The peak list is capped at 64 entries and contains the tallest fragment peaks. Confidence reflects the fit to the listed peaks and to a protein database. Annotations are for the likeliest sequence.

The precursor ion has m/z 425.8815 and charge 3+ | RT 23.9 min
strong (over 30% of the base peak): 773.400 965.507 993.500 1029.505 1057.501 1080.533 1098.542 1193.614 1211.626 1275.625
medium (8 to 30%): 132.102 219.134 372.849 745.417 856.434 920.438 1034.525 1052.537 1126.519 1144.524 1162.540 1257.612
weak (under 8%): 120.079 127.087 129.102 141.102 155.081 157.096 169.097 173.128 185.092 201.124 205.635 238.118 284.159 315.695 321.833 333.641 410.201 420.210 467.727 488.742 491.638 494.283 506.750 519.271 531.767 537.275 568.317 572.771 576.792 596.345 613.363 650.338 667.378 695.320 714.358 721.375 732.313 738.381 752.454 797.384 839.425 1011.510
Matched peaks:
120.079 → imm. F
132.102 → y1
201.124 → y2-H2O
205.635 → b3++
219.134 → y2
420.210 → precursor-NH3+++
494.283 → b4-NH3
572.771 → b9++
773.400 → b6
920.438 → b7
993.500 → b8-CH4SO
1029.505 → a8
1057.501 → b8
1080.533 → b9-CH4SO
1126.519 → b9-H2O
1144.524 → b9
1275.625 → precursor
Suggested sequence: RPRTFDM(+15.99)HSL
Confidence: 95%
Other candidates: none
Mods: oxidation on M7
Molecular formula: C54H86N18O16S
Calculated monoisotopic mass: 1274.6190 Da
Mass error: +2.9 ppm
Explained intensity: 47%
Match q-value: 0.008
Source protein: Cytoplasmic polyadenylation element-binding protein 4 (CPEB4, Q17RY0)
Protein's organism: Homo sapiens
Residues whose order the peaks leave open: R1-R3, T4-D6

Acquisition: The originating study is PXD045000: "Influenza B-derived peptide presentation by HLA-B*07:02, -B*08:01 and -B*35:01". This one is from Homo sapiens. Recorded for this sample: strain: C1R.B*07:02; material: B-lymphoblastoid cells; genotype: transfected with HLA-B*07:02; treatment: uninfected; extract: HLA class I peptides immunopurified with W6/32 antibody; fraction: pool 7. The samples were not digested with a protease. The instrument used was Q Exactive.